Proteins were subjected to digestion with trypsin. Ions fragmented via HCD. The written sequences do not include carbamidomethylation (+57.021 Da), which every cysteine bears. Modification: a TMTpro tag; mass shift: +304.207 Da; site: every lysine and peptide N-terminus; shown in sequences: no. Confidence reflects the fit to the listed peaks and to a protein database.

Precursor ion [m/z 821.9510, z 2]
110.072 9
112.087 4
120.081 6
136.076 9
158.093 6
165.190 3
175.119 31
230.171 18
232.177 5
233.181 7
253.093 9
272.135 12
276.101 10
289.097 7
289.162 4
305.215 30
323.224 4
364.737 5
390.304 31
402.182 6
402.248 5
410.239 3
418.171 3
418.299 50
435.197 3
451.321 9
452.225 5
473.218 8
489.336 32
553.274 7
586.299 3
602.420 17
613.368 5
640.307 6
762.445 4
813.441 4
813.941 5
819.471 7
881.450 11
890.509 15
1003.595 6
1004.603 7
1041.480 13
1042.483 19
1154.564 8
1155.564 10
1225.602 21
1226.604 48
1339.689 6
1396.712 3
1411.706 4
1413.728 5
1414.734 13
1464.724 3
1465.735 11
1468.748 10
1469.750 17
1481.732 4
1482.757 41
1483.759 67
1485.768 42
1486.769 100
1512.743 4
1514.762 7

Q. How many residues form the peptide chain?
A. 12 residues.

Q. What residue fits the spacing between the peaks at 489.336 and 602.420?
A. The separation is 113.084, consistent with leucine or isoleucine (L/I) at residue mass 113.084.

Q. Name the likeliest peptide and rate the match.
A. IAICGAISTYNR (high)

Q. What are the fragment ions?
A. {"175.119": "y1", "289.162": "y2", "452.225": "y3", "553.274": "y4", "640.307": "y5", "881.450": "y8", "1041.480": "y9", "1154.564": "y10", "1225.602": "y11", "418.299": "b1", "489.336": "b2", "602.420": "b3", "762.445": "b4", "819.471": "b5", "890.509": "b6", "1003.595": "b7", "158.093": "y1-NH3", "272.135": "y2-NH3", "435.197": "y3-NH3", "390.304": "a1", "813.441": "precursor-NH3^2+", "289.097": "internal CGA", "402.182": "internal AICG", "112.087": "immonium R-NH3", "136.076": "immonium Y", "305.215": "intact tag", "813.941": "precursor-NH3^2+ 13C", "1004.603": "b7 13C", "1155.564": "y10 13C"}

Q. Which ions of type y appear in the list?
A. y1, y2, y3, y4, y5, y8, y9, y10 and y11.

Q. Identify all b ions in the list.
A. b1, b2, b3, b4, b5, b6 and b7.

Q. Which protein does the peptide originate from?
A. Prostaglandin reductase 1 (PTGR1, Q14914, Homo sapiens), residues 236 to 247.

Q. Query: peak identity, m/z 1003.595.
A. The signal at m/z 1003.595 corresponds to b7, namely the first 7 residues (IAICGAI), charge 1+.